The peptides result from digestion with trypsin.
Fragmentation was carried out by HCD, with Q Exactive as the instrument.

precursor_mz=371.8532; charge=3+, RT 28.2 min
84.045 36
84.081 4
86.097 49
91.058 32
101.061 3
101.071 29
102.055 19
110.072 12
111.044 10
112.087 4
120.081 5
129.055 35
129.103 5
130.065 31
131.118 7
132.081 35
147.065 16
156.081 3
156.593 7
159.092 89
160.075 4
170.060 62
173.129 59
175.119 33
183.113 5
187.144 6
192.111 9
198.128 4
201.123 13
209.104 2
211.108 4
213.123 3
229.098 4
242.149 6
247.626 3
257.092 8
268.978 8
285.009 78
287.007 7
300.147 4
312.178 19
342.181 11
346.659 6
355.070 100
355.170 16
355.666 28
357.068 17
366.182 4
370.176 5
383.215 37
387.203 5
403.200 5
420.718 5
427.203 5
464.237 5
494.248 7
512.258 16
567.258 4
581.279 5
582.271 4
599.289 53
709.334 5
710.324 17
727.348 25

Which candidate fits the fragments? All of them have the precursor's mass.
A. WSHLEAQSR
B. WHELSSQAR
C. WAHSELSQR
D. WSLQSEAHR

WSLQSEAHR, listed as D.

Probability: 99%
Fragment assignments: 84.045 = imm E-18, 86.097 = imm L/I, 101.071 = imm Q, 102.055 = imm E, 110.072 = imm H, 112.087 = imm R-17, 156.593 = y2(2+), 159.092 = imm W, 175.119 = y1, 192.111 = y3(2+), 247.626 = y4-18(2+), 300.147 = y5(2+), 312.178 = y2, 355.170 = y6-18(2+), 355.666 = y6-17(2+), 383.215 = y3, 387.203 = b3, 420.718 = y7(2+), 464.237 = y8(2+), 494.248 = y4-18, 512.258 = y4, 581.279 = y5-18, 599.289 = y5, 709.334 = y6-18, 710.324 = y6-17, 727.348 = y6